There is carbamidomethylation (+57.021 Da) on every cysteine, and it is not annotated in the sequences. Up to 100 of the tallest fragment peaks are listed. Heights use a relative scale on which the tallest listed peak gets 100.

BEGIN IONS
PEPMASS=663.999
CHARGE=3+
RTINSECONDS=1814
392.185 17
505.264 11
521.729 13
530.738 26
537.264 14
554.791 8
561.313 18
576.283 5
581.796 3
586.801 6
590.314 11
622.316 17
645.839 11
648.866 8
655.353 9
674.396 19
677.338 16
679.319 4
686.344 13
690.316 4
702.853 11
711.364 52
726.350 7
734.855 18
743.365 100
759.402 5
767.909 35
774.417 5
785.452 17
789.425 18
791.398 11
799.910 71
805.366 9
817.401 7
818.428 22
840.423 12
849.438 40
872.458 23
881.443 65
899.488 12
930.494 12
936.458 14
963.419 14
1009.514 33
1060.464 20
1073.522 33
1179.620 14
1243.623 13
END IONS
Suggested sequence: DLYINQAVHM[Oxidation]DISGNRK
P(correct): 99%
Modified residues: oxidation on M10
Formula: C84H136N26O28S
Calculated monoisotopic mass: 1988.9738 Da
Cleavages seen: 11 of 16
Measured neutral mass: 1988.975 Da
Stretches of unproven order: D1-L2, S13-K17
Labelled peaks: b3 at 392.185, b4 at 505.264, y9^2 at 537.264, y5 at 561.313, y10^2 at 586.801, y11-CH4SO^2 at 590.314, y11^2 at 622.316, y6 at 674.396, y12-H2O^2 at 677.338, y12^2 at 686.344, y13-CH4SO^2 at 711.364, y13-NH3^2 at 734.855, y13^2 at 743.365, y14-CH4SO^2 at 767.909, y7 at 789.425, y14-NH3^2 at 791.398, y14^2 at 799.910, y15-CH4SO^2 at 849.438, y8-CH4SO at 872.458, y15^2 at 881.443, y8 at 936.458, y9-CH4SO at 1009.514, y9 at 1073.522, y11-CH4SO at 1179.620, y11 at 1243.623

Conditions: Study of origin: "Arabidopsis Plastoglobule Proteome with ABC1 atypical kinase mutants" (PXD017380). Organism: Arabidopsis thaliana. Experimental condition: strain: Col-0; time: 2.5 weeks growth; medium: soil, 16 hour photoperiod. enzyme=trypsin. The spectra were recorded on Q Exactive.